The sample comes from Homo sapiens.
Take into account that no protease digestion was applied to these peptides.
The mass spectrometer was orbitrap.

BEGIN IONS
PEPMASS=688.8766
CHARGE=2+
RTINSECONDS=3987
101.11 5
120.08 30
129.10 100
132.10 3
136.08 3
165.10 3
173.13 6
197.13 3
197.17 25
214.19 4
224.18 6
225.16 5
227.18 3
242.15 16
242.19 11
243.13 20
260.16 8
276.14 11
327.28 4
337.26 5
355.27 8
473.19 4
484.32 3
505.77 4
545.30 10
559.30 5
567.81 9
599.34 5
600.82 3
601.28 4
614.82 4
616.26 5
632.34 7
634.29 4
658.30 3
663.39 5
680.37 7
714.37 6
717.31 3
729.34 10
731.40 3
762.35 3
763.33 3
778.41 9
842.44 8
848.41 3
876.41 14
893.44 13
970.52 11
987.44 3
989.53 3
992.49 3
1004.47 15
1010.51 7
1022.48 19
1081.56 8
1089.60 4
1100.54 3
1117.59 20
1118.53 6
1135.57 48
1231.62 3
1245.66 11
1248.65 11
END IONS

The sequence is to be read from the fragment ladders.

From precursor m/z 688.8766 and charge 2+, the neutral mass comes to 1375.739 Da.

y series from the C-terminal end, starting value H2O + H+ (19.018):
y1 132.10: +113.08 = L/I
y2 260.16: +128.06 = Q
y? 663.39: +403.23 = unidentified residues
y? 778.41: +115.02 = D
y? 893.44: +115.03 = D
y? 1022.48: +129.04 = E
y? 1135.57: +113.09 = L/I
y? 1248.65: +113.08 = L/I
Last y -> MH+ (whole peptide): 128.10 = K

b series read N-terminus first; origin at a proton (1.007):
b2 242.19: +241.18 = a gap that could be K + L/I
b3 355.27: +113.08 = L/I
b4 484.32: +129.05 = E
b5 599.34: +115.02 = D
b6 714.37: +115.03 = D
b? 970.52: +256.15 = a gap that could be K + Q
b? 1117.59: +147.07 = F
b? 1245.66: +128.07 = Q
Step from the final b ion to the whole peptide (MH+ - H2O): 113.08 = L/I

Partial sequence: KLLEDD[256.15 Da]FQL. Any L could be I.

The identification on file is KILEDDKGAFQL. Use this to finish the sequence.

256.15 Da is KGA, whose residues add up to 256.154.
Peptide mass: 1375.735 Da (calculated).

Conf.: 99%
What each peak is: 1135.57 (y10), 120.08 (imm(F)), 243.13 (y2-NH3), 1117.59 (b10), 1022.48 (y9), 242.15 (y2-H2O), 1004.47 (y9-H2O), 876.41 (y8-NH3), 893.44 (y8), 970.52 (b9), 242.19 (b2), 276.14 (FQ internal), 1248.65 (y11), 1245.66 (b11), 778.41 (y7), 260.16 (y2), 355.27 (b3), 680.37 (precursor-NH3++), 714.37 (b6), 224.18 (b2-H2O), 1118.53 (y10-NH3), 599.34 (b5), 337.26 (b3-H2O), 663.39 (y6), 225.16 (b2-NH3), 559.30 (b10++), 101.11 (a1), 473.19 (LEDD internal), 614.82 (b11-NH3++), 214.19 (a2), 327.28 (a3), 1089.60 (a10), 484.32 (b4), 1231.62 (y11-NH3), 132.10 (y1), 227.18 (IL internal)